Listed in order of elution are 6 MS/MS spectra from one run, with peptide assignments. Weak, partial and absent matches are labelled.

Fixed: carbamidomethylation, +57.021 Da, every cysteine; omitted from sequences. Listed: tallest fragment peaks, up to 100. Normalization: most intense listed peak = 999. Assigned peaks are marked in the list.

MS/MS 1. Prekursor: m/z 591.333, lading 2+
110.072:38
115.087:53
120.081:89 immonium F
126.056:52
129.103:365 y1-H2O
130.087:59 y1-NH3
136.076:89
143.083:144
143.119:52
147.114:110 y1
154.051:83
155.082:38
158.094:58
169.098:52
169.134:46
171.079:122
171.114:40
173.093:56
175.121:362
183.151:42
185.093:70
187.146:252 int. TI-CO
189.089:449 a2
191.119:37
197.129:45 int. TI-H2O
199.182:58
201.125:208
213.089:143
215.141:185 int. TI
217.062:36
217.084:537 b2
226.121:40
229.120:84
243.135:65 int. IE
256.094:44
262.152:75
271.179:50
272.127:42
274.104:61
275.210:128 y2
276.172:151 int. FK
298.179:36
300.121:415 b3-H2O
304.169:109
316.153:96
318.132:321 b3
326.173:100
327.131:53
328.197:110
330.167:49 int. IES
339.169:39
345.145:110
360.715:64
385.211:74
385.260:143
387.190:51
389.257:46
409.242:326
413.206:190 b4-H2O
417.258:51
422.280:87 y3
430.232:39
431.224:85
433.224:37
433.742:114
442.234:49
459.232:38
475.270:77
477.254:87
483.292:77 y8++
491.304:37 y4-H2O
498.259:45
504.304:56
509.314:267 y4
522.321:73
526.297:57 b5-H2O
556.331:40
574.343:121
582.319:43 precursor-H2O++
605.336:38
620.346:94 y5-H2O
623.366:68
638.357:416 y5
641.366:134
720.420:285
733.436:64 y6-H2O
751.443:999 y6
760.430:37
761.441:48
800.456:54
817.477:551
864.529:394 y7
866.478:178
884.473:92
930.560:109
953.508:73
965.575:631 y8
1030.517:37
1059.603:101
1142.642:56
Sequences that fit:
1) SETIIESFKK (0.99)

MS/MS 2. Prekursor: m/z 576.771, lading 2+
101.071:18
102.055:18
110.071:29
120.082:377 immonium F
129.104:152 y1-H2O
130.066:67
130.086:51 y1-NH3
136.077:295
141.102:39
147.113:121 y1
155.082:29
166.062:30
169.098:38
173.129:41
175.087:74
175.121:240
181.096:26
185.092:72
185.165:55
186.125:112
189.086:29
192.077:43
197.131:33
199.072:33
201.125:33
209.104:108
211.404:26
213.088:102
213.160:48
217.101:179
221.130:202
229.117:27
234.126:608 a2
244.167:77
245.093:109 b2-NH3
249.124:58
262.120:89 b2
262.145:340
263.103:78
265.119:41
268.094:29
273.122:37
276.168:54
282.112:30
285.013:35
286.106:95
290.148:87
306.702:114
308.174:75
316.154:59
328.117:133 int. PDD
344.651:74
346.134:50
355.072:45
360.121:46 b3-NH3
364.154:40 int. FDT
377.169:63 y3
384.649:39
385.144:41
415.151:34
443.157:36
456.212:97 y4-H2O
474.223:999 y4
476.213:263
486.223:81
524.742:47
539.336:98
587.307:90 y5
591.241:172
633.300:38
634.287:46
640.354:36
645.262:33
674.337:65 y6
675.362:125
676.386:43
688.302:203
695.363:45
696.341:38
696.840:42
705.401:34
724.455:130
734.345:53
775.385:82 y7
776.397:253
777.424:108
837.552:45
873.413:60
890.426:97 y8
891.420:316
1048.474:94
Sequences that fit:
1) NFDTSIPDDK selected as M+1 (0.99)

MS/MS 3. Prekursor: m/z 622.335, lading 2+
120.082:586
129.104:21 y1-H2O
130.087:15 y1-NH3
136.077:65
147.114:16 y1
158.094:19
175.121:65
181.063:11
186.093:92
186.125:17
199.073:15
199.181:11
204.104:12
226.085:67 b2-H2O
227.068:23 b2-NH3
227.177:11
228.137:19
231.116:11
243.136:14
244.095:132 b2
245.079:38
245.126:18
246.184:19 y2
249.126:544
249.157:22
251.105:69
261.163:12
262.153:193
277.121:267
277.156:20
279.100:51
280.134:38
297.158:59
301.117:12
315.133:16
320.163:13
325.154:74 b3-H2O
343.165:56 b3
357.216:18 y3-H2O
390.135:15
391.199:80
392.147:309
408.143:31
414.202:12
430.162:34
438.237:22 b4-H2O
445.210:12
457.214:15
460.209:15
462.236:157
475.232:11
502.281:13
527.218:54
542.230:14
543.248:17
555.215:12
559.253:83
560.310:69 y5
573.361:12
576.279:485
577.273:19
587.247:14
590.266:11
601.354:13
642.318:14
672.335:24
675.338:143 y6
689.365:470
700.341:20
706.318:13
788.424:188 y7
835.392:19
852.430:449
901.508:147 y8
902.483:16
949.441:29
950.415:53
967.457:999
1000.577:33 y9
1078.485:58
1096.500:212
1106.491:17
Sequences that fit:
1) QN[+0.9840]VLLDGQEVK (0.50)
2) Q[+0.9840]NVLLDGQEVK (0.40)
The fragments leave the site open.

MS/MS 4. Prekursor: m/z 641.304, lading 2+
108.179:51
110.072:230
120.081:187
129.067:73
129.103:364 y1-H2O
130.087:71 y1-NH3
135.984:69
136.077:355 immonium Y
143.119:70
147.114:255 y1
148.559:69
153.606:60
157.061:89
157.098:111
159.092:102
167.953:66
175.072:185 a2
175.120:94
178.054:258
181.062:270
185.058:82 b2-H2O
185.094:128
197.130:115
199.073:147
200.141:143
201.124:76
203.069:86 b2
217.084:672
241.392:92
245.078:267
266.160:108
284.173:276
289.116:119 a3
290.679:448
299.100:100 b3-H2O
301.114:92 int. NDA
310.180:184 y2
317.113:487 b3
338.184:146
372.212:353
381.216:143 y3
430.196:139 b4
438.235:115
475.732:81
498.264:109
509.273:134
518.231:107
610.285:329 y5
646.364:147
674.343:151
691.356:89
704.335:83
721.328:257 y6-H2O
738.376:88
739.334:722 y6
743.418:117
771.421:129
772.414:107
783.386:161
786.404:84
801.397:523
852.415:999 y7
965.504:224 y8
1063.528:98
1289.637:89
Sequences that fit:
1) N[+0.9840]SNLLENDAYK (0.95)

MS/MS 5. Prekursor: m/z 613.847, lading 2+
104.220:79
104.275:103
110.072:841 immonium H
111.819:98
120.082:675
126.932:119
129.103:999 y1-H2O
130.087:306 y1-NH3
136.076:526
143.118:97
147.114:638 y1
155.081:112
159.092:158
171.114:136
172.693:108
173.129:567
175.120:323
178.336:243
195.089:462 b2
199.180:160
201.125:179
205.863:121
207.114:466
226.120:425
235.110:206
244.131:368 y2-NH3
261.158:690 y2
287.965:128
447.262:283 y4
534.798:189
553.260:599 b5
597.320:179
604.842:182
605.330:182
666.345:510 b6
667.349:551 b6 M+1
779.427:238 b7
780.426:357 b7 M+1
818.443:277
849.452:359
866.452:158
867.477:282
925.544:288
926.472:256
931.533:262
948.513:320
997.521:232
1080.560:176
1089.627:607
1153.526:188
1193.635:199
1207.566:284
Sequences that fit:
1) HGMNLLLSVNK selected as M+1 (0.99)

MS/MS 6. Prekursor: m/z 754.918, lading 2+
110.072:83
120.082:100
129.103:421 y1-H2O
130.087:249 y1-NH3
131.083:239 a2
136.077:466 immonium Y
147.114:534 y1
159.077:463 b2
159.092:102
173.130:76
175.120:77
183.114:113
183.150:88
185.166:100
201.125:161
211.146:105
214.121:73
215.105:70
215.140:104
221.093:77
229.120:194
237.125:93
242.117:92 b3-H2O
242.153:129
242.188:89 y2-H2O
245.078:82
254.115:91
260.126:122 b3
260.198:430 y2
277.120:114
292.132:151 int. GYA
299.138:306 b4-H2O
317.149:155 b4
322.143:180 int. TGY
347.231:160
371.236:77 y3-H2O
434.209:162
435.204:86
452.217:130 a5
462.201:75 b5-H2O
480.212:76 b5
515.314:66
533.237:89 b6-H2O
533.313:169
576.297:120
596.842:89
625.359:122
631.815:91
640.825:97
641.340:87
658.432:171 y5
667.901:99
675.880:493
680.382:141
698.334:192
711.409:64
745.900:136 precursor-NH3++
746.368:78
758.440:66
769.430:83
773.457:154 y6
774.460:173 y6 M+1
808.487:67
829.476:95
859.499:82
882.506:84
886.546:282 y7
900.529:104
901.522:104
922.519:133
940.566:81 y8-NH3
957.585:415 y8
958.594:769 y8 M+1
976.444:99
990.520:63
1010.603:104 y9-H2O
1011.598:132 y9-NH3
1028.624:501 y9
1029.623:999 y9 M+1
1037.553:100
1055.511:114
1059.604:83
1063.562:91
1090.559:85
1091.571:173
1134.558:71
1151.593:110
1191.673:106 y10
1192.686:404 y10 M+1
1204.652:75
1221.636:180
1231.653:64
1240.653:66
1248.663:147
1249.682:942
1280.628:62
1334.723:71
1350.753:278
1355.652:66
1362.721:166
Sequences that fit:
1) SATGYAAIDRLELK selected as M+1 (0.99)

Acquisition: Enzyme: trypsin. Instrument used: Orbitrap Fusion Lumos. Fragmentation used: HCD.